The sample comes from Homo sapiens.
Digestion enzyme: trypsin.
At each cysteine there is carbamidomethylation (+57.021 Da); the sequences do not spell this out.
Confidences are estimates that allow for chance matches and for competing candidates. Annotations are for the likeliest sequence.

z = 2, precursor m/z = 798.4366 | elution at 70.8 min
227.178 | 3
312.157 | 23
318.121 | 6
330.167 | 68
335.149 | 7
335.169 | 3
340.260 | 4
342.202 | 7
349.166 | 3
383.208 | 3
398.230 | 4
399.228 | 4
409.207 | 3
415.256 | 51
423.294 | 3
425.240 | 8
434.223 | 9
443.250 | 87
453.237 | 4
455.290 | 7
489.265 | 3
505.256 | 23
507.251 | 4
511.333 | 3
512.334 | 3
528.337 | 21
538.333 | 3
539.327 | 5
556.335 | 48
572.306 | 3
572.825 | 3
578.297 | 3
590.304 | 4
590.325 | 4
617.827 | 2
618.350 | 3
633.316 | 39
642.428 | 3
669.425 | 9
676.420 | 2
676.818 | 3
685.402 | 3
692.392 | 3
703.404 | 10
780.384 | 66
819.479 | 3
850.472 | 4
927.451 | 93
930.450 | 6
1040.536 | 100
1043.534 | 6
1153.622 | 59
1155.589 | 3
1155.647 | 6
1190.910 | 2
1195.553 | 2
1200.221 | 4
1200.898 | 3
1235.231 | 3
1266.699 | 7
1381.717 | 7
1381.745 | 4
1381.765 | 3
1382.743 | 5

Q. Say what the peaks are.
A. 335.149 = y2 +CR, 434.223 = y3 +V, 505.256 = y4 +A, 633.316 = y5 +Q, 780.384 = y6 +F, 927.451 = y7 +F, 1040.536 = y8 +I, 1153.622 = y9 +I, 1266.699 = y10 +I, 330.167 = b3 +ITD, 443.250 = b4 +I, 556.335 = b5 +I, 669.425 = b6 +I, 318.121 = y2-NH3, 312.157 = b3-H2O, 425.240 = b4-H2O, 415.256 = a4, 528.337 = a5, 227.178 = internal II, 340.260 = internal III, 342.202 = internal DII, 455.290 = internal DIII

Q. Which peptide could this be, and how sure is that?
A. ITDIIIFFQAVCR
Confidence: 99%

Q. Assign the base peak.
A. m/z 1040.536 is assigned as y8, that is, the last 8 residues (IFFQAVCR), charge 1+.

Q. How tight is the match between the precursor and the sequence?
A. Using the theoretical m/z of 798.4343, one obtains an error of +2.8 ppm.